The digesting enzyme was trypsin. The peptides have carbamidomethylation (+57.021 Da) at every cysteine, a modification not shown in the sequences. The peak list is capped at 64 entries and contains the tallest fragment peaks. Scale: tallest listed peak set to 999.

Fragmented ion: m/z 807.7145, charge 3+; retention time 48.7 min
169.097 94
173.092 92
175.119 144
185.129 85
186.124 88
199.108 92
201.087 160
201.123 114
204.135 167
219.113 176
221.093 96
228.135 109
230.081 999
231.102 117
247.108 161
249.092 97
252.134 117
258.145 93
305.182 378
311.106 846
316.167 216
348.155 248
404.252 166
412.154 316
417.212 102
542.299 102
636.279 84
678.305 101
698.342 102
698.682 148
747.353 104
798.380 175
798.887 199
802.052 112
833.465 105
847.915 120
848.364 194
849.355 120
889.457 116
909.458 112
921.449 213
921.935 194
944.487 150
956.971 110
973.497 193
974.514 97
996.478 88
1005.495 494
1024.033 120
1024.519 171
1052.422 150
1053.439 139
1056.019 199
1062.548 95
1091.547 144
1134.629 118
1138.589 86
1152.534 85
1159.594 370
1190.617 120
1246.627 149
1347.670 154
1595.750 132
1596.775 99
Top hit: YM(ox)TPAFVTM(ox)TSPCHFTLVTGK (prob. 0.99)
PTMs: oxidation on M2 and oxidation on M9
Calculated monoisotopic mass: 2420.1215 Da
Mass error: +0.1 ppm
Explained intensity: 50%
Backbone bonds with an ion: 13 of 20
Protein match: Ectonucleotide pyrophosphatase/phosphodiesterase family member 7 (ENPP7, Q6UWV6)
Taxon: Homo sapiens
Residues the ladder does not order: Y1-M2, T8-M9, C13-L17, G20-K21
Assigned peaks: 186.124 = y2-H2O, 204.135 = y2, 247.108 = b2-CH4SO, 258.145 = internal-VTG, 305.182 = y3, 311.106 = b2, 316.167 = internal-PAF, 348.155 = b3-CH4SO, 404.252 = y4, 412.154 = b3, 417.212 = internal-TPAF, 798.380 = y14²⁺, 798.887 = y14²⁺ isotope, 847.915 = y15²⁺, 889.457 = y16-CH4SO²⁺, 921.449 = y16²⁺, 956.971 = y17²⁺, 973.497 = y18-CH4SO²⁺, 1005.495 = y18²⁺, 1056.019 = y19²⁺, 1062.548 = y9, 1159.594 = y10, 1246.627 = y11, 1347.670 = y12, 1595.750 = y14